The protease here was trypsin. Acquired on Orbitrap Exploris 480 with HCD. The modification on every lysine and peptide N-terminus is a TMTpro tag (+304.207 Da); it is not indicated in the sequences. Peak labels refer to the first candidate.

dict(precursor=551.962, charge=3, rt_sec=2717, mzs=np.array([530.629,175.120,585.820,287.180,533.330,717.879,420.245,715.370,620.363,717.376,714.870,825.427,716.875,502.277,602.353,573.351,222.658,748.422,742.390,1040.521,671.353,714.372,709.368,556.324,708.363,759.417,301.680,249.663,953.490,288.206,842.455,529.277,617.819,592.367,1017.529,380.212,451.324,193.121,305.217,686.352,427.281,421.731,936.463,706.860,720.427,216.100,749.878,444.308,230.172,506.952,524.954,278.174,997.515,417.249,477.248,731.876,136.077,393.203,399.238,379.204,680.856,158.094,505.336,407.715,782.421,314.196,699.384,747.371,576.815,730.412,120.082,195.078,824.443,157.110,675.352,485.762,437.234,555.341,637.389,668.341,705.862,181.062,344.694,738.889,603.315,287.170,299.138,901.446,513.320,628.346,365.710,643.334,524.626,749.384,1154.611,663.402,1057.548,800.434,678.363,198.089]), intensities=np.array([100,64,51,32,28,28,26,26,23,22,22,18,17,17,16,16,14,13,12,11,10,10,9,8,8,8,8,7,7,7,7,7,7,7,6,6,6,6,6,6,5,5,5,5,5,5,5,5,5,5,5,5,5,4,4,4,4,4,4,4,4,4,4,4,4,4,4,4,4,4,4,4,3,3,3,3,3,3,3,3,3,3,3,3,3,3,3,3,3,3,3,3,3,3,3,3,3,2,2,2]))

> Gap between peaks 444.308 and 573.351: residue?
Between the peaks lies a gap of 129.043, matching glutamate (E), for which the residue mass is 129.043.

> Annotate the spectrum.
175.120 = y(1) +R | 444.308 = y(3) +LR | 222.658 = y(3)^2+ | 573.351 = y(4) +E | 287.180 = y(4)^2+ | 344.694 = y(5)^2+ +D | 759.417 = y(6) +A | 380.212 = y(6)^2+ | 617.819 = y(10)^2+ | 420.245 = b(1) +D | 533.330 = b(2) +L | 620.363 = b(3) +S | 748.422 = b(4) +Q | 157.110 = y(1)-H2O | 158.094 = y(1)-NH3 | 314.196 = y(2)-NH3 | 427.281 = y(3)-NH3 | 555.341 = y(4)-H2O | 556.324 = y(4)-NH3 | 278.174 = y(4)-H2O^2+ | 671.353 = y(5)-NH3 | 742.390 = y(6)-NH3 | 842.455 = y(7)-CH4SO | 1057.548 = y(9)-CH4SO | 585.820 = y(10)-CH4SO^2+ | 602.353 = b(3)-H2O | 730.412 = b(4)-H2O | 1017.529 = b(7)-CH4SO | 505.336 = a(2) | 592.367 = a(3) | 720.427 = a(4) | 530.629 = prec-CH4SO^3+ | 399.238 = internal ELR | 305.217 = intact tag

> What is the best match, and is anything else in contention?
DLSQM[Oxidation]ADELRR
Reliability: very high, 99%

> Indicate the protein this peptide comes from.
N-terminal amino-acid N(alpha)-acetyltransferase NatA (Naa12, Q9CQX6), residues 150 to 160 (shared; other genes: 1).

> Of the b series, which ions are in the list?
b1, b2, b3 and b4.

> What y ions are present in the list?
y1, y3, y4, y5, y6 and y10.

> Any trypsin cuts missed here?
After R10; 1 in total.